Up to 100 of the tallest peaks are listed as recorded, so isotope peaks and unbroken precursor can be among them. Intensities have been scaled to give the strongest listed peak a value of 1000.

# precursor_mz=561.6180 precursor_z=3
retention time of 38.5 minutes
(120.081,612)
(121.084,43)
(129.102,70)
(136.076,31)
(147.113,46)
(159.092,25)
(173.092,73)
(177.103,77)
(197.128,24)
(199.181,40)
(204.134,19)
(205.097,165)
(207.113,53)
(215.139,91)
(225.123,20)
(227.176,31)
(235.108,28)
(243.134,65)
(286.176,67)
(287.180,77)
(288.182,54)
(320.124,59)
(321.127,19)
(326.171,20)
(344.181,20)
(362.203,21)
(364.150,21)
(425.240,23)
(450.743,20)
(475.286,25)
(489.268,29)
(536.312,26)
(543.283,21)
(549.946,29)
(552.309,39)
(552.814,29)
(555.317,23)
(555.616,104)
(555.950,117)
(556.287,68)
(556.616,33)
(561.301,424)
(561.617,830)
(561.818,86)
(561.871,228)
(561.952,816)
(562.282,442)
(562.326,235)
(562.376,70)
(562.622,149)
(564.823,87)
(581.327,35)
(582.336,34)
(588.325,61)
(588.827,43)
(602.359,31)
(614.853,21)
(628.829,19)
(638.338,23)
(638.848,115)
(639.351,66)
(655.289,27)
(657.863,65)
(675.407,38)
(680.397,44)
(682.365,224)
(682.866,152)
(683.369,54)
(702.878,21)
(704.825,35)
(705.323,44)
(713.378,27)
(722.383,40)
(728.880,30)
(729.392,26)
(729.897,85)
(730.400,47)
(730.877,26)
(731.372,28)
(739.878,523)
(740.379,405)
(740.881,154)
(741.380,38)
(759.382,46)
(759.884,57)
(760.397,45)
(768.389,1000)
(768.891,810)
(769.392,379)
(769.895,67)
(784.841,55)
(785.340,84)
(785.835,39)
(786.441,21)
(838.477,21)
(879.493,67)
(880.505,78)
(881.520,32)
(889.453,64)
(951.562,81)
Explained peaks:
y1	147.11
y3	362.20
y4	475.29
y6	675.41
y10 2+	588.33
y11 2+	638.85
y12 2+	682.37
y13 2+	739.88
y14 2+	768.39
b2	205.10
b3	320.12
y1-H2O	129.10
y3-NH3 2+	173.09
y5-NH3 2+	286.18
y13-H2O 2+	730.88
y13-NH3 2+	731.37
y14-H2O 2+	759.38
a2	177.10
p-H2O 3+	555.62
p 3+	561.62
int LL-CO	199.18
int LL	227.18
imm. F	120.08
imm. W	159.09
imm. F 13C	121.08
b3 13C	321.13
p-H2O 3+ 13C	555.95
p-H2O 3+ 13C2	556.29
p 3+ 13C	561.95
p 3+ 13C2	562.28
y10 2+ 13C	588.83
y11 2+ 13C	639.35
y12 2+ 13C	682.87
y12 2+ 13C2	683.37
y13 2+ 13C	740.38
y13 2+ 13C2	740.88
y13 2+ 13C3	741.38
y14-H2O 2+ 13C	759.88
y14 2+ 13C	768.89
y14 2+ 13C2	769.39
y14 2+ 13C3	769.90
Best hit: FGDSTGWEKSLLNTK
Probability correct: 0.99
Formula: C75H115N19O25
Theoretical neutral mass: 1681.8312 Da
Precursor mass error: +0.6 ppm
Matched intensity: 71%
Cleavages seen: 9 of 14
Order not fixed by the main ion series: G6-K9, S10-L11, N13-T14

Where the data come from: The sample: run type: standard. MS2 fragmentation method: HCD. The sample consists of synthetic peptides.